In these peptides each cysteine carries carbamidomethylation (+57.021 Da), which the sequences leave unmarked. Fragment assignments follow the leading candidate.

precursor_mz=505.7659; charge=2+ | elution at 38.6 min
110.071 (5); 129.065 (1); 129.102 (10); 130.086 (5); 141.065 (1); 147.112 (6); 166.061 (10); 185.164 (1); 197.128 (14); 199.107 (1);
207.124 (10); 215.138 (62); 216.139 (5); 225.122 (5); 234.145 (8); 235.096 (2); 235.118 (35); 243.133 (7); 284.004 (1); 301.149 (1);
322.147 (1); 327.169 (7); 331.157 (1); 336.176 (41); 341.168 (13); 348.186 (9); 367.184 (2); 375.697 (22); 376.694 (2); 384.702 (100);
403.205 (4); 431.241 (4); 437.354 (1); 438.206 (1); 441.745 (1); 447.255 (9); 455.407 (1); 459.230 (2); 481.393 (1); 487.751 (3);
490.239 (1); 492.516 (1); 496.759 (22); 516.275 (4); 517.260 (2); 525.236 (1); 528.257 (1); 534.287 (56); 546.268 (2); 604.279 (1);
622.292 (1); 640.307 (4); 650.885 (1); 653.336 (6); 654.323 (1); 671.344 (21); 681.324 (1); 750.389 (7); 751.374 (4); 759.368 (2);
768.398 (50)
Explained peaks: 110.071 imm. H, 129.102 y1-H2O+, 130.086 y1-NH3+, 147.112 y1+, 207.124 PH-CO internal, 215.138 a2+, 225.122 b2-H2O+, 234.145 y2+, 235.118 PH internal, 243.133 b2+, 301.149 SVN internal, 322.147 PHS internal, 327.169 y6-H2O++, 331.157 y3-NH3+, 336.176 y6++, 348.186 y3+, 375.697 y7-H2O++, 384.702 y7++, 438.206 HSVN internal, 447.255 y4+, 459.230 b4-H2O+, 496.759 parent-H2O++, 516.275 y5-H2O+, 517.260 y5-NH3+, 534.287 y5+, 546.268 b5-H2O+, 622.292 PHSVNS internal, 653.336 y6-H2O+, 654.323 y6-NH3+, 671.344 y6+, 750.389 y7-H2O+, 751.374 y7-NH3+, 768.398 y7+
Proposed sequence: ELPHSVNSK
Probability: 0.99
Runners-up: none in contention
PTMs: none
Calculated monoisotopic mass: 1009.5193 Da

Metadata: The material is from Homo sapiens. The fragments were produced by HCD.